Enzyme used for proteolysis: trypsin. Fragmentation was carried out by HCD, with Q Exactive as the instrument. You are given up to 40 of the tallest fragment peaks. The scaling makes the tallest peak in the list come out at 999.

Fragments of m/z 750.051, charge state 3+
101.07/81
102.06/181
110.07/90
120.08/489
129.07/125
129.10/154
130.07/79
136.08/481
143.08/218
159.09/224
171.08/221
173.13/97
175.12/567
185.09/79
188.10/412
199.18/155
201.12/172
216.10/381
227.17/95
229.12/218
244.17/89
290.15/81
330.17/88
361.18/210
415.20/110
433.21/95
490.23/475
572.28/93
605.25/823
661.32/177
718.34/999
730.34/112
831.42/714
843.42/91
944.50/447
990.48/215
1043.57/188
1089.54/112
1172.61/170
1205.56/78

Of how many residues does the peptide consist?
Residues: 20.

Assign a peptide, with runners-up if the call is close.
NTPSFTLDSIEVLILDEADR (99%)

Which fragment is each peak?
102.06 [imm(E)] | 120.08 [imm(F)] | 173.13 [internal SI-CO] | 175.12 [y1] | 185.09 [internal PS] | 188.10 [a2] | 199.18 [internal LI-CO] | 201.12 [internal SI] | 216.10 [b2] | 227.17 [internal LI] | 229.12 [internal LD] | 290.15 [y2] | 330.17 [internal TLD] | 361.18 [y3] | 433.21 [internal TPSF] | 490.23 [y4] | 605.25 [y5] | 661.32 [internal PSFTLD] | 718.34 [y6] | 831.42 [y7] | 944.50 [y8] | 1043.57 [y9] | 1172.61 [y10] | 1205.56 [b11]

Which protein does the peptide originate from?
RNA helicase (Rs1, Q7JQN4), residues 296 to 315.

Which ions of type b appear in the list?
b2 and b11.